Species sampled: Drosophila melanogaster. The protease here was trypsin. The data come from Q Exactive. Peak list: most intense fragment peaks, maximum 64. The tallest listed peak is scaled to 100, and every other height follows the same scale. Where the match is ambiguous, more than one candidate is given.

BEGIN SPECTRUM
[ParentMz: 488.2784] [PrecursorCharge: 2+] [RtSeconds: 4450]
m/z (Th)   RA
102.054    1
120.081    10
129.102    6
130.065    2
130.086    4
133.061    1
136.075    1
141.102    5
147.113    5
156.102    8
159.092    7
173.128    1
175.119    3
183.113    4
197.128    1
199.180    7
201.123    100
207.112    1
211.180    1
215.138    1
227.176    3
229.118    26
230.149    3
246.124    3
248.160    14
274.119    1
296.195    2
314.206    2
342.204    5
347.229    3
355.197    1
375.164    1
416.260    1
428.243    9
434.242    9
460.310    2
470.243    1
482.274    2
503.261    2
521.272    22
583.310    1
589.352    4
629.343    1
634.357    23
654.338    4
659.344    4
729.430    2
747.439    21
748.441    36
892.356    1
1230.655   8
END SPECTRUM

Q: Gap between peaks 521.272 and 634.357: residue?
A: The step is 113.085; leucine or isoleucine (L/I) has residue mass 113.084 and matches it.

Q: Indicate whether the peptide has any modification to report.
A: Nope.

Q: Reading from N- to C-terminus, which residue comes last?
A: That is lysine (K).

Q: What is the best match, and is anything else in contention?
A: DILLSWTK - 0.99

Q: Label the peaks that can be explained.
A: 201.123 a2, 229.118 b2, 634.357 y5, 521.272 y4, 747.439 y6, 248.160 y2, 434.242 y3, 159.092 W immonium, 199.180 internal-IL-28, 129.102 y1-18, 342.204 b3, 147.113 y1, 130.086 y1-17, 227.176 internal-IL, 230.149 y2-18, 246.124 internal-SW-28, 503.261 y4-18, 729.430 y6-18, 314.206 a3, 375.164 internal-SWT, 274.119 internal-SW

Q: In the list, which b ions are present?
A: b2 and b3.

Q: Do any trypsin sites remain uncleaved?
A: There are none.

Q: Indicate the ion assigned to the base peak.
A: m/z 201.123 corresponds to a2, i.e. the first 2 residues (DI), charge 1+, minus CO.